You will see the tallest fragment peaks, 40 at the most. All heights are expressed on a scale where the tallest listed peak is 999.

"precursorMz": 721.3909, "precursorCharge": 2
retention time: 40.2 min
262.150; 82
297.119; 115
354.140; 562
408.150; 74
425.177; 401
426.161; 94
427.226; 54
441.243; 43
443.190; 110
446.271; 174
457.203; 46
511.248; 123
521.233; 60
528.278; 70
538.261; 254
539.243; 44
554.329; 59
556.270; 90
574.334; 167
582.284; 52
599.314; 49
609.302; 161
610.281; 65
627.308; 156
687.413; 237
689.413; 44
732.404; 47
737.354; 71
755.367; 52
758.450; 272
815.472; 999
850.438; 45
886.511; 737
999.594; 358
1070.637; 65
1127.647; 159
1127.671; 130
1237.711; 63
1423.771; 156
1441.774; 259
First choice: EGQGALAGALQALSR
Reliability: firm, 99%
PTMs: none | Error: -0.9 ppm | Matched intensity: 87% | Cleavages seen: 10 of 14 | Source protein: Tetratricopeptide repeat family protein (CCNA_00141, A0A0H3C4K3) | Location: 233-247 | Organism: Caulobacter vibrioides
Explained peaks: y2 (262.15) | b3-H2O (297.12) | b4-H2O (354.14) | b5-H2O (425.18) | b5-NH3 (426.16) | b5 (443.19) | y4 (446.27) | a6 (528.28) | b6-H2O (538.26) | b6-NH3 (539.24) | b6 (556.27) | y5 (574.33) | a7 (599.31) | b7-H2O (609.30) | b7-NH3 (610.28) | b7 (627.31) | y6 (687.41) | b9-H2O (737.35) | b9 (755.37) | y7 (758.45) | y8 (815.47) | b10-H2O (850.44) | y9 (886.51) | y10 (999.59) | y11 (1070.64) | y12 (1127.65) | y13-H2O (1237.71) | prec (1441.77)

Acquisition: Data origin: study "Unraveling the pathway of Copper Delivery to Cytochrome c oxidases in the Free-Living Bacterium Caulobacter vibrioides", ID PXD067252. Origin (species): Caulobacter vibrioides NA1000. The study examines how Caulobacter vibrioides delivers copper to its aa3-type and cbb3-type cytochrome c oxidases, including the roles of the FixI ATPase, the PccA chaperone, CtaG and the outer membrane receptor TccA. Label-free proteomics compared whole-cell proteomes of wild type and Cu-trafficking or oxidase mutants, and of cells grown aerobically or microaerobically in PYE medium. Sample conditions: strain: NA1000; material: whole cells. The proteins underwent trypsin digestion. The mass spectrometer used for acquisition was timsTOF Pro.